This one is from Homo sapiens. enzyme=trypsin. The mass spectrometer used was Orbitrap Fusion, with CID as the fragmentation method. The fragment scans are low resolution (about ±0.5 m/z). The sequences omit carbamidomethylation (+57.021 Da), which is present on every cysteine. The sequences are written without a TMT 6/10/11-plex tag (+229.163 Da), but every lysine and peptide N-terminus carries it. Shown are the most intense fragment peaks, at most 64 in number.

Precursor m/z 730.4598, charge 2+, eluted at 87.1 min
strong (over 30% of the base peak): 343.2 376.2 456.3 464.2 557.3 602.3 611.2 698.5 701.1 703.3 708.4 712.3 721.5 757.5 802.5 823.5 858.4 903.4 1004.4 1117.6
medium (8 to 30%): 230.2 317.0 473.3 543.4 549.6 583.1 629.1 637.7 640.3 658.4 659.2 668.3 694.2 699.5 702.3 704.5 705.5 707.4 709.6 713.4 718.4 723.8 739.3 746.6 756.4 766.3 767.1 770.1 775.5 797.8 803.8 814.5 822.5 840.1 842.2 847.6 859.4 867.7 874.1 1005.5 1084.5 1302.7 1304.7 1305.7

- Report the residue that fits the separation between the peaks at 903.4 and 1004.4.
  The match is threonine (T): gap 101.0, residue mass 101.0.

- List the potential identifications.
  #1 LITTVTPEK (99%)

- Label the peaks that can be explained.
  * 376.2 = y1
* 602.3 = y3
* 703.3 = y4
* 802.5 = y5
* 903.4 = y6
* 1004.4 = y7
* 1117.6 = y8
* 343.2 = b1
* 456.3 = b2
* 557.3 = b3
* 658.4 = b4
* 757.5 = b5
* 858.4 = b6
* 1084.5 = b8
* 640.3 = b4-18
* 739.3 = b5-18
* 721.5 = precursor-18(2+)
* 704.5 = y4+i
* 859.4 = b6+i
* 1005.5 = y7+i

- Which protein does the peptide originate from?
  Band 4.1-like protein 3 (EPB41L3, Q9Y2J2), residues 464 to 472.